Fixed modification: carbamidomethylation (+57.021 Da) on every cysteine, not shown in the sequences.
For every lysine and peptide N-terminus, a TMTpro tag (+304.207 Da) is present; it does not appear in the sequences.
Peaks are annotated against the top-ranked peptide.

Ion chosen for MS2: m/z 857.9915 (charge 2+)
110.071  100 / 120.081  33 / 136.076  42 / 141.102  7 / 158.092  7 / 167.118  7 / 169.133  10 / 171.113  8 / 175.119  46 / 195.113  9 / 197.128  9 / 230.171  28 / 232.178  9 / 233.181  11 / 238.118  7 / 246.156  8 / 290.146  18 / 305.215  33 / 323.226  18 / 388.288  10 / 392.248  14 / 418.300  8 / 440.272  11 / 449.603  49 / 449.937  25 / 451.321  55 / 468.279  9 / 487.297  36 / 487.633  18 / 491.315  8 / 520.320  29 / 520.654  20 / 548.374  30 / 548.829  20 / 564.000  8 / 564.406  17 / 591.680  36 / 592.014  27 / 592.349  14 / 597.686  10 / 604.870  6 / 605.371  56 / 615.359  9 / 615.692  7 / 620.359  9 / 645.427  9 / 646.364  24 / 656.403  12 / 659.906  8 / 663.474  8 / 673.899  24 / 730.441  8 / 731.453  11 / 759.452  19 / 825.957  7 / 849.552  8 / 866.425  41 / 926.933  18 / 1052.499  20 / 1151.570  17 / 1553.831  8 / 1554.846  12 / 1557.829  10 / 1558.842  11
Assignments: 305.215 tag ion, 392.248 b1, 451.321 y1, 491.315 b2, 564.406 y2, 620.359 b3, 663.474 y3, 849.552 y4, 866.425 b5, 1052.499 b6, 1151.570 b7
Possible peptides: {"SVEMDWVLK": 0.99}
Mods: only the fixed ones
Chemical formula: C66[13C]14H129N13[15N]4O21S
Calculated monoisotopic mass: 1713.9621 Da
Precursor error: +3.7 ppm
Intensity explained: 19%
Cleavages seen: 7 of 8
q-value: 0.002
From protein: Heterogeneous nuclear ribonucleoprotein H2 (HNRNPH2, P55795)
Residues: 90-98
Measured neutral mass: 1713.968 Da
Cleavage: one end was not made by the enzyme
Residues whose order the peaks leave open: M4-D5

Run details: Source organism: Homo sapiens. Experimental condition: material: cells. The sample was digested using trypsin. Fragmentation technique: HCD.